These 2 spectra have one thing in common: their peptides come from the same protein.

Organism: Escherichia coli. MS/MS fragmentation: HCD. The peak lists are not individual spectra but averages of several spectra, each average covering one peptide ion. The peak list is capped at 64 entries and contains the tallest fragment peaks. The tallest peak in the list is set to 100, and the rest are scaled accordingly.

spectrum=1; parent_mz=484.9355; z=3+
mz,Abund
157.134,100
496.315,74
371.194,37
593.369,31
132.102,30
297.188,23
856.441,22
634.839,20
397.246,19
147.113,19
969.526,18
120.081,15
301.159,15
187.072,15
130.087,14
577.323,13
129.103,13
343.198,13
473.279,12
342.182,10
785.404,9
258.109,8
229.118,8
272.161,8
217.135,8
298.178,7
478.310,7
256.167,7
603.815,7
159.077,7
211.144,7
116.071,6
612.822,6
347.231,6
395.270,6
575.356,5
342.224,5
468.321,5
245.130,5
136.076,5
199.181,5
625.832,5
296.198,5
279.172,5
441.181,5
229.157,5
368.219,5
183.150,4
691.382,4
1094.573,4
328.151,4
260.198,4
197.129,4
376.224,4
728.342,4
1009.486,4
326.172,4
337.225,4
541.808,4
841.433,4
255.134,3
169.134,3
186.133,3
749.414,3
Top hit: ALDAIIASVTESLK + a sodium ion in place of a proton (+21.982 Da) (site open)
Estimated confidence: high
Competing matches: -
Fragment ions:
a2: 157.134
b4: 371.194
y8: 856.441
y12 2+: 634.839
y9: 969.526
y11 2+: 577.323
a4: 343.198
y7: 785.404
a3: 272.161
y12-H2O 2+: 625.832
y13 2+: 691.382
y10 2+: 541.808

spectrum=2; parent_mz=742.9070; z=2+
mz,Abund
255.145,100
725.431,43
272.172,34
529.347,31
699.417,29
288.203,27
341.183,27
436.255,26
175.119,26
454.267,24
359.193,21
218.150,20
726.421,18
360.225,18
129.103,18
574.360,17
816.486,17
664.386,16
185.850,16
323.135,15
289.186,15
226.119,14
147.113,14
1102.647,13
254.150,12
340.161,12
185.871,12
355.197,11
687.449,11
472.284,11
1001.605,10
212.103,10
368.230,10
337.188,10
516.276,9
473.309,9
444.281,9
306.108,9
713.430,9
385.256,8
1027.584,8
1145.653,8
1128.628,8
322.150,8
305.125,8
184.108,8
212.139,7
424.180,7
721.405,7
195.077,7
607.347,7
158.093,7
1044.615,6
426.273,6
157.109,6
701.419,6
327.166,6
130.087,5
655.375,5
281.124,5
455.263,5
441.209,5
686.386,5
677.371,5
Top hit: NPQT(carb)GKEITIAAAK
Estimated confidence: high
Competing matches: -
Fragment ions:
y2: 218.150
y4: 360.225
y1-H2O: 129.103
y6: 574.360
y8: 816.486
b3-NH3: 323.135
y3: 289.186
y1: 147.113
b3: 340.161
y7: 687.449
KEIT internal: 472.284
y10: 1001.605
b2: 212.103
y5: 473.309
y11: 1145.653
y11-NH3: 1128.628
b3-H2O: 322.150
a2: 184.108
b2-NH3: 195.077
y1-NH3: 130.087
y13-NH3 2+: 677.371

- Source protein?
  DNA-binding protein HU-beta (hupB, P0ACF4).

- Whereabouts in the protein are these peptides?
  ALDAIIASVTESLK (24-37), NPQTGKEITIAAAK (62-75).

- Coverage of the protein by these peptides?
  28 of 90 residues, which is 31%.